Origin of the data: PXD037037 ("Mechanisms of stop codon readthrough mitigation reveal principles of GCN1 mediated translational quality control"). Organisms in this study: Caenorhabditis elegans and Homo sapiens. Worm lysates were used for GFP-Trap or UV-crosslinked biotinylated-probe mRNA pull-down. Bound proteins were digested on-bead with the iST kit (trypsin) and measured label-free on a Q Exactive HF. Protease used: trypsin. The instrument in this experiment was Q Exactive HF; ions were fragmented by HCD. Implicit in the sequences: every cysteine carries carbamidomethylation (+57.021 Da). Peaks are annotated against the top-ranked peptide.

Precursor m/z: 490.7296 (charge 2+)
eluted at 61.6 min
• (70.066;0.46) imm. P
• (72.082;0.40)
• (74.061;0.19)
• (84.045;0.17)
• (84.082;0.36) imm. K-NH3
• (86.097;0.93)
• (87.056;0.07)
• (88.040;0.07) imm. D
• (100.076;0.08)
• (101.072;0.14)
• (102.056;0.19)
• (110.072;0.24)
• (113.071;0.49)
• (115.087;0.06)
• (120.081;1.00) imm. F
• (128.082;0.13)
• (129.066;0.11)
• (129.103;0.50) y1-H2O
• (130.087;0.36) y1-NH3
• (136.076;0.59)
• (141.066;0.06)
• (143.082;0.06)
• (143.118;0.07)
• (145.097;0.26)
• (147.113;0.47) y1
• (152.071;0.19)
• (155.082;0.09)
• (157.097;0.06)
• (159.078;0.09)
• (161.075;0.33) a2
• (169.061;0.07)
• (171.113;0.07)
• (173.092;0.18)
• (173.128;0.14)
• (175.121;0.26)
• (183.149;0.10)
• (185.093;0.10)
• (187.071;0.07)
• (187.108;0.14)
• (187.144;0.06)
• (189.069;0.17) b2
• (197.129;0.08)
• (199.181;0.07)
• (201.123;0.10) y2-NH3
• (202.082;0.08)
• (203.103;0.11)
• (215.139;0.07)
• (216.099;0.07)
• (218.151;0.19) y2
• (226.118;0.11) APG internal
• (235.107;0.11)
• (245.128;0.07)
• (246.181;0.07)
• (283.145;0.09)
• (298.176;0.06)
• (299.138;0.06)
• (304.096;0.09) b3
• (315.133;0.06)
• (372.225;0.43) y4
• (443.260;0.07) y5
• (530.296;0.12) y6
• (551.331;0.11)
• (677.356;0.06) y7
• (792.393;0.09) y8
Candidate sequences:
- GMDFSAPGAK (99%)
Mods: none
Calculated monoisotopic mass: 979.4433 Da
Precursor mass error: +1.4 ppm
Intensity explained: 42%
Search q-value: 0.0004
Measured neutral mass: 979.445 Da
Order taken from the database: G1-M2, P7-G8